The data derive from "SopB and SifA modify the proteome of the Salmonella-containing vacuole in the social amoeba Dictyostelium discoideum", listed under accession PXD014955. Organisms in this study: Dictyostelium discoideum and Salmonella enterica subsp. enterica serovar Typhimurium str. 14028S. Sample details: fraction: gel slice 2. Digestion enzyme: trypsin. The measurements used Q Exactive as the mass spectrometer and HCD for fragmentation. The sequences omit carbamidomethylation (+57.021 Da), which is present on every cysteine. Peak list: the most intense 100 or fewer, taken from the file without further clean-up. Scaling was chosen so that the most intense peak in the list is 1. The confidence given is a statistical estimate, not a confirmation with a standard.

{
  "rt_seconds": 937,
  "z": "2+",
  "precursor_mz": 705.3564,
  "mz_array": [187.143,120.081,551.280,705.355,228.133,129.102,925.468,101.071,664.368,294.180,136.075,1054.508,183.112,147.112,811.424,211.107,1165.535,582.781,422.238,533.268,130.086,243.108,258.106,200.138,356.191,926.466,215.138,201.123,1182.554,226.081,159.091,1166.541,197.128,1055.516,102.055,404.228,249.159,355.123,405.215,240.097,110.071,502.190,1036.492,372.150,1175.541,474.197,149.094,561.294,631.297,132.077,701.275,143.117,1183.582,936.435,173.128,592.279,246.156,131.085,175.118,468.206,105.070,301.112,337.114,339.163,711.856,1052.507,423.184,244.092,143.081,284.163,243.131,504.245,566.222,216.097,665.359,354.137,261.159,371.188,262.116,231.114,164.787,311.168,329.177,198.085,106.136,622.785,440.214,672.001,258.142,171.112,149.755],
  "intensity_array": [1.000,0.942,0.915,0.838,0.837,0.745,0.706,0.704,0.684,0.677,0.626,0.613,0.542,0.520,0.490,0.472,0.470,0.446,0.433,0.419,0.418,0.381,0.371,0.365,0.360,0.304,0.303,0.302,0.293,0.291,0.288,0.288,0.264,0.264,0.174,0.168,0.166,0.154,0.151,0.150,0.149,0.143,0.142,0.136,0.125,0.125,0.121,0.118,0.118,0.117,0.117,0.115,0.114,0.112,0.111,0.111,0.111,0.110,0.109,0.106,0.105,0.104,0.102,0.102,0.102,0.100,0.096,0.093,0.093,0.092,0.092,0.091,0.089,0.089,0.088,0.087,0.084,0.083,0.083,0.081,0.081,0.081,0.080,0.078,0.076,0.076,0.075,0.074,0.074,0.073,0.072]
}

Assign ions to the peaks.
147.112 = y1 +K | 294.180 = y2 +F | 422.238 = y3 +Q | 551.280 = y4 +E | 664.368 = y5 +I | 811.424 = y6 +F | 925.468 = y7 +N | 1054.508 = y8 +E | 228.133 = b2 +LN | 356.191 = b3 +Q | 129.102 = y1-H2O | 130.086 = y1-NH3 | 404.228 = y3-H2O | 405.215 = y3-NH3 | 533.268 = y4-H2O | 1036.492 = y8-H2O | 1165.535 = y9-NH3 | 582.781 = y9-H2O 2+ | 211.107 = b2-NH3 | 339.163 = b3-NH3 | 468.206 = b4-NH3 | 200.138 = a2 | 705.355 = prec 2+ | 215.138 = internal-IE-CO | 216.097 = internal-EN-CO | 226.081 = internal-EN-H2O | 240.097 = internal-QE-H2O | 243.108 = internal-NQ | 243.131 = internal-IE | 244.092 = internal-EN | 258.106 = internal-QE | 261.159 = internal-FI | 262.116 = internal-NF | 354.137 = internal-NQE-H2O | 371.188 = internal-IEQ | 372.150 = internal-NQE | 504.245 = internal-ENFI | 101.071 = immonium Q | 102.055 = immonium E | 120.081 = immonium F | 926.466 = y7 iso1 | 1055.516 = y8 iso1 | 1166.541 = y9-NH3 iso1

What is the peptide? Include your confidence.
LNQENFIEQFK
Reliability: 0.99

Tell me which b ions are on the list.
b2 and b3.

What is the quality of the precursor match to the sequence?
The m/z should be 705.3566 in theory, so the error is -0.3 ppm.